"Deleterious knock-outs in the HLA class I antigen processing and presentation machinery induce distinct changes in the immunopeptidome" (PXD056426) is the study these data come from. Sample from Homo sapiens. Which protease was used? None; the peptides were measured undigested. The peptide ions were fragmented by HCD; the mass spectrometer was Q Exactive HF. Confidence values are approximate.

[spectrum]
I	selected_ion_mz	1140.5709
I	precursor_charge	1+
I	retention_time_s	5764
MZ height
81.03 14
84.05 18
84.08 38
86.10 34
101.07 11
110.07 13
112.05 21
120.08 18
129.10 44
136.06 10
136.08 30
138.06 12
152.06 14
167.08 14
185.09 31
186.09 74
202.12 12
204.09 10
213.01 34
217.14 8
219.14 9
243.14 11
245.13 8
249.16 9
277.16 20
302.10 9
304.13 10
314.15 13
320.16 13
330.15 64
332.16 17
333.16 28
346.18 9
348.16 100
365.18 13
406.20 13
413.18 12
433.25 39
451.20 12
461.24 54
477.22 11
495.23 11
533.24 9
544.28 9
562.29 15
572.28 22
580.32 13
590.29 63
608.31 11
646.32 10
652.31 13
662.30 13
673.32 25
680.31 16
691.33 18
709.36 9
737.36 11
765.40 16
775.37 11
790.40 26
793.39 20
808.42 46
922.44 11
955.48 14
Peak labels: 84.05 (imm. E-18); 86.10 (imm. L/I); 101.07 (imm. Q); 120.08 (imm. F); 136.08 (imm. Y); 186.09 (b2); 219.14 (y2); 314.15 (internal-FPS-18); 330.15 (internal-PSY-18); 332.16 (internal-FPS); 333.16 (b3); 348.16 (internal-PSY); 406.20 (internal-YLE); 461.24 (internal-PSYL); 495.23 (internal-FPSY); 590.29 (internal-PSYLE); 652.31 (a6); 662.30 (b6-18); 680.31 (b6); 691.33 (internal-PSYLET); 765.40 (a7); 790.40 (y7-18); 793.39 (b7); 808.42 (y7); 922.44 (b8); 955.48 (y8)
Suggested sequence: GQFPSYLETV
Estimated confidence: near certain
Alternatives: nothing close
Modified residues: none
Molecular formula: C53H77N11O17
Monoisotopic mass: 1139.5499 Da
Precursor error: +12.0 ppm
Bonds covered: 5 of 9
Precursor neutral mass: 1139.564 Da